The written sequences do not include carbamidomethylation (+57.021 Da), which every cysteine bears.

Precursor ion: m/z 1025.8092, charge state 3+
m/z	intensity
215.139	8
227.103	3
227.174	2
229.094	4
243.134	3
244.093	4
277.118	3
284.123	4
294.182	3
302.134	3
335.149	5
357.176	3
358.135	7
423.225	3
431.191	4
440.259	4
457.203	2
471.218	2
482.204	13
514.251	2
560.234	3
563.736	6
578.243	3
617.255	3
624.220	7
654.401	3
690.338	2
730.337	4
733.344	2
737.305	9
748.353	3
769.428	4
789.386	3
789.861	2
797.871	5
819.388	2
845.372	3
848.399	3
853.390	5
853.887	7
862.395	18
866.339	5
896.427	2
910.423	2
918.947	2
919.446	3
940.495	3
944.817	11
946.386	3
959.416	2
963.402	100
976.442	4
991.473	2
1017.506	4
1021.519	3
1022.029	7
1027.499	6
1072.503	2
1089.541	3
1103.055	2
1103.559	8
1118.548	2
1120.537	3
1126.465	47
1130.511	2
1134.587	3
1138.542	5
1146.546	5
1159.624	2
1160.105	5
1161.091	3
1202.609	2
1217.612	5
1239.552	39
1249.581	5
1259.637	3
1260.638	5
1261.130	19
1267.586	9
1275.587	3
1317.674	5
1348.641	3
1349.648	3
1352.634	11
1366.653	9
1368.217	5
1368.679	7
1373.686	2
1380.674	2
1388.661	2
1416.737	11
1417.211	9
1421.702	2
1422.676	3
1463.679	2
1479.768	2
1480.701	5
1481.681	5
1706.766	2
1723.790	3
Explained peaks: y(2) +CR at 335.149, y(4) +CE at 624.220, y(5) +I at 737.305, y(6) +E at 866.339, y(7) +P at 963.402, y(7)^2 at 482.204, y(8) +Y at 1126.465, y(8)^2 at 563.736, y(9) +L at 1239.552, y(10) +I at 1352.634, y(11) +E at 1481.681, y(20)^2 at 1249.581, b(3) +EAT at 302.134, b(5) +FE at 578.243, b(7) +GI at 748.353, b(9) +DK at 991.473, b(10) +F at 1138.542, b(11) +E at 1267.586, b(12) +V at 1366.653, b(13) +N at 1480.701, b(14)^2 +N at 797.871, b(15) +E at 1723.790, b(15)^2 at 862.395, b(16)^2 +I at 918.947, y(7)-17 at 946.386, b(3)-18 at 284.123, b(4)-18 at 431.191, b(5)-18 at 560.234, b(6)-18 at 617.255, b(7)-18 at 730.337, b(8)-18 at 845.372, b(10)-18 at 1120.537, b(12)-18 at 1348.641, b(13)-17 at 1463.679, b(15)-17 at 1706.766, b(15)-18^2 at 853.390, b(15)-17^2 at 853.887, b(16)-17^2 at 910.423, int EI-28 at 215.139, int PE at 227.103, int IL at 227.174, int NN at 229.094, int EI at 243.134, int NE at 244.093, int FE at 277.118, int NEI at 357.176, int NNE at 358.135, int EVNN at 457.203, int NNEI at 471.218, b(16)^2 iso1 at 919.446, b(12)-18 iso1 at 1349.648
Leading candidate: EATFEGIDKFEVNNEILYPEICECR (very strong)
Calculated mass: 3074.4001 Da
Mass error: +1.8 ppm
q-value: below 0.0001

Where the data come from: The sample originates from Nasonia vitripennis. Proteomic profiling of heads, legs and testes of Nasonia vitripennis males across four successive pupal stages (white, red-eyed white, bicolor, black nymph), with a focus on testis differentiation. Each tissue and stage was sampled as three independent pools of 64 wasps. The peptides result from digestion with trypsin. The spectra were recorded on Q Exactive HF.